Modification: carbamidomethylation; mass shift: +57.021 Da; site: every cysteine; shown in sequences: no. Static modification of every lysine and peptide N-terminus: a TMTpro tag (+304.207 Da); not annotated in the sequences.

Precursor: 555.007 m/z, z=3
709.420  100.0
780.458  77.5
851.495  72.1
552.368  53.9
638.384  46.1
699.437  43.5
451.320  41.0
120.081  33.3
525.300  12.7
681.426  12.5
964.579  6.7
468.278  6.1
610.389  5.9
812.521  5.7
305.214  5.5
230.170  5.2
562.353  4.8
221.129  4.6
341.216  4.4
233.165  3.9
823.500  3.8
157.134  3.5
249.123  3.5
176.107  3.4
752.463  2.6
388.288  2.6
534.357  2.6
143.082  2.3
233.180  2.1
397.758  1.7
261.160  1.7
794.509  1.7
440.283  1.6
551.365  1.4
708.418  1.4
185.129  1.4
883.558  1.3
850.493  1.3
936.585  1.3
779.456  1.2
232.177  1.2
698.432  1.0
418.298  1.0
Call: YGLAAAIFTK, probability 99%
Modified residues: only the fixed ones; Calculated monoisotopic mass: 1662.0002 Da; Bond coverage: 9 of 9; Taxon: Python bivittatus; Observed mass: 1661.999 Da
What each peak is:
- imm. F, 120.081
- internal AA, 143.082
- internal LA-CO, 157.134
- internal LA, 185.129
- internal FT-CO, 221.129
- internal IF-CO, 233.165
- internal FT, 249.123
- internal IF, 261.160
- whole tag, 305.214
- y3-H2O++, 341.216
- y4-H2O++, 397.758
- a1, 440.283
- y1, 451.320
- b1, 468.278
- b2, 525.300
- y2-H2O, 534.357
- y2, 552.368
- a3, 610.389
- b3, 638.384
- y3-H2O, 681.426
- y3, 699.437
- b4, 709.420
- a5, 752.463
- b5, 780.458
- y4-H2O, 794.509
- y4, 812.521
- a6, 823.500
- b6, 851.495
- y5, 883.558
- y6-H2O, 936.585
- b7, 964.579

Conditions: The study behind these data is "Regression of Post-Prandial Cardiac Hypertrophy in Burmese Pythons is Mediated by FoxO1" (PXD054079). Taxonomy: Python bivittatus. Recorded for this sample: material: heart ventricle tissue; mixed: pooled feeding timepoints (TMT multiplex). Digestion: trypsin. Run on Q Exactive HF-X. Note that fragments of known charge are reported as if singly charged.